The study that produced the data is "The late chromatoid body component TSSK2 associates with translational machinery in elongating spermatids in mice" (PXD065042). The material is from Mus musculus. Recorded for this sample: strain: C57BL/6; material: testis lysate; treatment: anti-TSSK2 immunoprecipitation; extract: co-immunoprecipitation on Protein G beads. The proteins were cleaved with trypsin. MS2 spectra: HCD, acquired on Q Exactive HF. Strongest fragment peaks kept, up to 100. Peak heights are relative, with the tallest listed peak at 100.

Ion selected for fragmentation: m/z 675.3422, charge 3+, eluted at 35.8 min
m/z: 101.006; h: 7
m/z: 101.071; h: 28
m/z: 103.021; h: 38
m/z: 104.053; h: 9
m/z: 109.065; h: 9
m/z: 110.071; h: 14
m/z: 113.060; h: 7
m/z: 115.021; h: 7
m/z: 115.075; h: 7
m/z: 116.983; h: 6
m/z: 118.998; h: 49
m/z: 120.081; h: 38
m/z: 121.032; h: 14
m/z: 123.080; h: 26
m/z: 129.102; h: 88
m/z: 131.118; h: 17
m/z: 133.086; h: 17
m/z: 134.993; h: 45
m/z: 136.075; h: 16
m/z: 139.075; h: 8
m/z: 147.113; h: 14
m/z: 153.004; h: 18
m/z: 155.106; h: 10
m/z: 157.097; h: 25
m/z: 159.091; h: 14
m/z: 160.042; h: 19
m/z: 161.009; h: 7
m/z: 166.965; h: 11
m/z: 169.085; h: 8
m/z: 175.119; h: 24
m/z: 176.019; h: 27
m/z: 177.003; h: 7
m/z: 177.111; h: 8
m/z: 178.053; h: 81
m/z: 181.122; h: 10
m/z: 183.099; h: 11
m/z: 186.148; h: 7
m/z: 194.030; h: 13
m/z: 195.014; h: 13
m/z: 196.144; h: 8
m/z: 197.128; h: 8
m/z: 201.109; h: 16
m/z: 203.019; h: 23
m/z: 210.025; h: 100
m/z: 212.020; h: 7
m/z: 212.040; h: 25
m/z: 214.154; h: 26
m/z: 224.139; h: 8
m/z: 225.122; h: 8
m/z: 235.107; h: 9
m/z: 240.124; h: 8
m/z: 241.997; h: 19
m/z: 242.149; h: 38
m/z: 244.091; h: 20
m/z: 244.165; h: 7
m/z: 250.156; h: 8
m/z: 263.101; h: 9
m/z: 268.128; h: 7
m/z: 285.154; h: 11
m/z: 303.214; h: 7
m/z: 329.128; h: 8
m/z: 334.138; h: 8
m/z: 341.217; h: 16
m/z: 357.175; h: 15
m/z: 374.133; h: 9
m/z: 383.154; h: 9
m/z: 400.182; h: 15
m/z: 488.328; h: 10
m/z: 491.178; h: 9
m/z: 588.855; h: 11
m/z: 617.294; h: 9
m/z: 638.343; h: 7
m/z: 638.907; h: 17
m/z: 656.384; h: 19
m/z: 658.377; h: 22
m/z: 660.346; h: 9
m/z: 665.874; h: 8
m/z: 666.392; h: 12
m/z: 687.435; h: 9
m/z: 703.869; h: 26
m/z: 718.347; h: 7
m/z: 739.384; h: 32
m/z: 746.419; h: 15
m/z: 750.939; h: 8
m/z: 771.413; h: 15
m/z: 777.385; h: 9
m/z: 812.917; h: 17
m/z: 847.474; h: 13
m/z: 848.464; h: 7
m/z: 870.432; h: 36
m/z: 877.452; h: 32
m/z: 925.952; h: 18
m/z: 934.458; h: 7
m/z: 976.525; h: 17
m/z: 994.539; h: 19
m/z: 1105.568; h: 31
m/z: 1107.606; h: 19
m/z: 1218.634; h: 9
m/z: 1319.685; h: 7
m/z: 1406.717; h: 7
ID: (carb)-LQDFASTIEVMEEGKKR (85%)
Mods: carbamylation on the N-terminus; Calculated mass: 2023.0044 Da; Error: +0.2 ppm; Explained intensity: 31%; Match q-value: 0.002; From protein: Myosin-11 (Myh11, O08638); Position in protein: 1380-1396; Taxon: Mus musculus; Measured neutral mass: 2023.005 Da; Residues the ladder does not order: G14-K15
Explained peaks: imm(Q) = 101.07 | imm(M) = 104.05 | imm(F) = 120.08 | a1 = 129.10 | b1 = 157.10 | y1 = 175.12 | b2-17 = 268.13 | b2 = 285.15 | y2 = 303.21 | int. DFA = 334.14 | b3-17 = 383.15 | b3 = 400.18 | y4 = 488.33 | y11^2+ = 660.35 | y12^2+ = 703.87 | y13^2+ = 739.38 | y6 = 746.42 | y14^2+ = 812.92 | y15^2+ = 870.43 | y7 = 877.45 | y16-17^2+ = 925.95 | y16^2+ = 934.46 | y8 = 976.53 | y9 = 1105.57 | y10 = 1218.63 | y11 = 1319.69 | y12 = 1406.72